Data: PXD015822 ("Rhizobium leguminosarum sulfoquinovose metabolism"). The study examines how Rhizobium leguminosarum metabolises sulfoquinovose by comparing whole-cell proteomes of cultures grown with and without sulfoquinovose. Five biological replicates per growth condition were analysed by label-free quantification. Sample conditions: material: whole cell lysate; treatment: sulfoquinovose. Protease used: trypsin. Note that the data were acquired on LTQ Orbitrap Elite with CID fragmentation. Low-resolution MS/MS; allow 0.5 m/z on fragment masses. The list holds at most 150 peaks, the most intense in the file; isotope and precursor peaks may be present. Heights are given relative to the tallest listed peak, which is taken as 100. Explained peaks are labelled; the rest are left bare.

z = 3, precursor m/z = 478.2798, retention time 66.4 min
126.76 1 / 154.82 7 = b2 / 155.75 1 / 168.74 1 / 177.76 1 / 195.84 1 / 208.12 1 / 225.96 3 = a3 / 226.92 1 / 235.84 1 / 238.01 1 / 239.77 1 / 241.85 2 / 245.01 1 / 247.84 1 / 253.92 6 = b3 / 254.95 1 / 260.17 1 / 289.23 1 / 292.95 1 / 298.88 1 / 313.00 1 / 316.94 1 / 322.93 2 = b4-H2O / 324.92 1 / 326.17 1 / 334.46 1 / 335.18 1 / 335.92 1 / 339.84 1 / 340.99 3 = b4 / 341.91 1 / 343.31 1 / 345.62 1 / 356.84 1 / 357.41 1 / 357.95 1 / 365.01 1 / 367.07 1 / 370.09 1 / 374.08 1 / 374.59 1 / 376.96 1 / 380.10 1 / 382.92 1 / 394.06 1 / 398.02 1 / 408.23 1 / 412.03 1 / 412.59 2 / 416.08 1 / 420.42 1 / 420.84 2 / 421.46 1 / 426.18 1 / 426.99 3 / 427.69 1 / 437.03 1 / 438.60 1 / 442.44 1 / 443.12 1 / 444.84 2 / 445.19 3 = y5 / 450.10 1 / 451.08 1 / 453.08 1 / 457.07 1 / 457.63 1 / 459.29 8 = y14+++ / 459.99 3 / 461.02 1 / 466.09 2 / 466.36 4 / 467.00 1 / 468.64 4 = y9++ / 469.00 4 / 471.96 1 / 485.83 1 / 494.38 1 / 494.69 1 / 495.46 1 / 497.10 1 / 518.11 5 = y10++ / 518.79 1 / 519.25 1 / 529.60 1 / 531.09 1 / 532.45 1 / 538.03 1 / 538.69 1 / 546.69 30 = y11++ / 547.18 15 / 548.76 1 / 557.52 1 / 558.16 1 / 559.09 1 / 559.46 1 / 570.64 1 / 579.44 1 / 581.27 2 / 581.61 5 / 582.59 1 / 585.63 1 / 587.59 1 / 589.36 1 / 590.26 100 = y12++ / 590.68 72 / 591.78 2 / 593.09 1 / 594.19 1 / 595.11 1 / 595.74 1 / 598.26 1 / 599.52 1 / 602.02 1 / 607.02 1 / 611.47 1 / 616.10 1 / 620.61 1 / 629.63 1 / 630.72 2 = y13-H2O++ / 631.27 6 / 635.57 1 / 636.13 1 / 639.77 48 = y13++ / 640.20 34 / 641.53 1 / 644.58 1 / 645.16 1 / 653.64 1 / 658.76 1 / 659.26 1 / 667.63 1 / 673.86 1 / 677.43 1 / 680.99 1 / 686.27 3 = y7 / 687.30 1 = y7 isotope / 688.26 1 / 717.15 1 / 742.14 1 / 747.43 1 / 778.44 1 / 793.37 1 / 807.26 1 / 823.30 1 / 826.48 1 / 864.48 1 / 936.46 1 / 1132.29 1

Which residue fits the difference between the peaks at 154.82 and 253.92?
It works out to 99.10, which fits valine (V) (residue mass 99.07).

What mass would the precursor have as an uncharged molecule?
That works out to 1431.818 Da: (m/z − 1.00728) × 3.

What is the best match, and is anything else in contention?
* GPVSGVIHQLAGGLK 0.95

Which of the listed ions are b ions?
b2, b3 and b4.

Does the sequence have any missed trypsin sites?
Zero missed sites.